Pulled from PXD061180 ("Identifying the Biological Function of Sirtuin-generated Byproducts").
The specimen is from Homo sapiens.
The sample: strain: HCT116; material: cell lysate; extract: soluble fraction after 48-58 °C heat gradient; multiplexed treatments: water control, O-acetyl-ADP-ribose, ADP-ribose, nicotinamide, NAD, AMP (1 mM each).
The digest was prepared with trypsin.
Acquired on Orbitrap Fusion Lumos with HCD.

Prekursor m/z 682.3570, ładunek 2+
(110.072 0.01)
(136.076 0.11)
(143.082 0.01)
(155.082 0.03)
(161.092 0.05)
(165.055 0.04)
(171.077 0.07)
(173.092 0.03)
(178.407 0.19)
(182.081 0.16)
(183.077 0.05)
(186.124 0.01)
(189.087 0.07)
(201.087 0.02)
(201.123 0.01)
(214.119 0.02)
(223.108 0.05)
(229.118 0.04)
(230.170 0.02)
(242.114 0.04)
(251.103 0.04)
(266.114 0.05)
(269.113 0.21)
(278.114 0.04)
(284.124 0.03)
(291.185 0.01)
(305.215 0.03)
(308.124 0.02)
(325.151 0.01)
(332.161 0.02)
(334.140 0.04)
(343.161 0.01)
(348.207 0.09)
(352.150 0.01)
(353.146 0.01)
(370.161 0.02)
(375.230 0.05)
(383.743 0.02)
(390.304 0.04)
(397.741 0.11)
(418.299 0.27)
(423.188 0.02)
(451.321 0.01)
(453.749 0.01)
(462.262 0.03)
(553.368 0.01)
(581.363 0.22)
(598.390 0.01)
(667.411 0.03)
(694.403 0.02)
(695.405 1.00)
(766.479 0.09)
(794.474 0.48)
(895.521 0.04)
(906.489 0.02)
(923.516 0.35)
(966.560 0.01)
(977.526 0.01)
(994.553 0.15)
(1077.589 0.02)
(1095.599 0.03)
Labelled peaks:
m/z 182.08: y1 +Y
m/z 269.11: y2 +S
m/z 370.16: y3 +T
m/z 418.30: b1 +(+304.21)-L
m/z 581.36: b2 +Y
m/z 695.41: b3 +N
m/z 794.47: b4 +V
m/z 923.52: b5 +E
m/z 994.55: b6 +A
m/z 1095.60: b7 +T
m/z 251.10: y2-H2O
m/z 352.15: y3-H2O
m/z 423.19: y4-H2O
m/z 906.49: b5-NH3
m/z 977.53: b6-NH3
m/z 1077.59: b7-H2O
m/z 390.30: a1
m/z 553.37: a2
m/z 667.41: a3
m/z 766.48: a4
m/z 895.52: a5
m/z 966.56: a6
m/z 155.08: int AT-H2O
m/z 161.09: int TS-CO
m/z 171.08: int TS-H2O
m/z 173.09: int AT
m/z 183.08: int EA-H2O
m/z 186.12: int NV-CO
m/z 189.09: int TS
m/z 201.09: int EA
m/z 201.12: int VE-CO
m/z 214.12: int NV
m/z 229.12: int VE
m/z 278.11: int YN
m/z 325.15: int NVE-H2O
m/z 343.16: int NVE
m/z 136.08: Imm-Y
m/z 305.22: whole tag
Candidate sequences:
1) (+304.21)-LYNVEATSY 99%
Elemental formula: C56[13C]7H95N11[15N]2O20
Theoretical neutral mass: 1362.6992 Da
Precursor error: +0.2 ppm
Intensity explained: 81%
Bonds covered: 8 of 8
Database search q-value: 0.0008
Cleavage: one end was not made by the enzyme